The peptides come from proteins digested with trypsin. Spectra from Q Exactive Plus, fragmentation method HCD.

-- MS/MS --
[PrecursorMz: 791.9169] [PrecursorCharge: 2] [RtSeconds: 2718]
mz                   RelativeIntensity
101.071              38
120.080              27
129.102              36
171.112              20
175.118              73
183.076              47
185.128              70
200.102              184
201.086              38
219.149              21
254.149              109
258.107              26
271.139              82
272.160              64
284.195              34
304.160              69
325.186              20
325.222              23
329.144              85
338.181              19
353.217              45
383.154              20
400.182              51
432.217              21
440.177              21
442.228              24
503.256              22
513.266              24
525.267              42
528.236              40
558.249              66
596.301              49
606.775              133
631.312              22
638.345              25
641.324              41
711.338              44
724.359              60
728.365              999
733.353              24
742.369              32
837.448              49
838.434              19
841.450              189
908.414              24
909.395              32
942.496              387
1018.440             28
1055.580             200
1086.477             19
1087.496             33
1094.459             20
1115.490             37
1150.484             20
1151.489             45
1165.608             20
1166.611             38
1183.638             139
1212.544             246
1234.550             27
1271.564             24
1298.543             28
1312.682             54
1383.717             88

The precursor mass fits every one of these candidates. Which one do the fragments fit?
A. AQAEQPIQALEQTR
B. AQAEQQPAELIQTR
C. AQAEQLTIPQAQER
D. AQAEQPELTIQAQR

C
Matched fragment ions of the b and y series: 9 for A, 9 for B, 18 for C and 9 for D.

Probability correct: 0.99
Peak labels: 101.071 -> imm(Q) | 175.118 -> y1 | 183.076 -> b2-NH3 | 200.102 -> b2 | 201.086 -> int. AE | 258.107 -> int. EQ | 271.139 -> b3 | 304.160 -> y2 | 329.144 -> int. QAE | 383.154 -> b4-NH3 | 400.182 -> b4 | 432.217 -> y3 | 442.228 -> int. AEQL | 503.256 -> y4 | 528.236 -> b5 | 631.312 -> y5 | 641.324 -> b6 | 711.338 -> y6-NH3 | 724.359 -> b7-H2O | 728.365 -> y6 | 742.369 -> b7 | 837.448 -> b8-H2O | 838.434 -> b8-NH3 | 841.450 -> y7 | 942.496 -> y8 | 1055.580 -> y9 | 1166.611 -> y10-NH3 | 1183.638 -> y10 | 1312.682 -> y11 | 1383.717 -> y12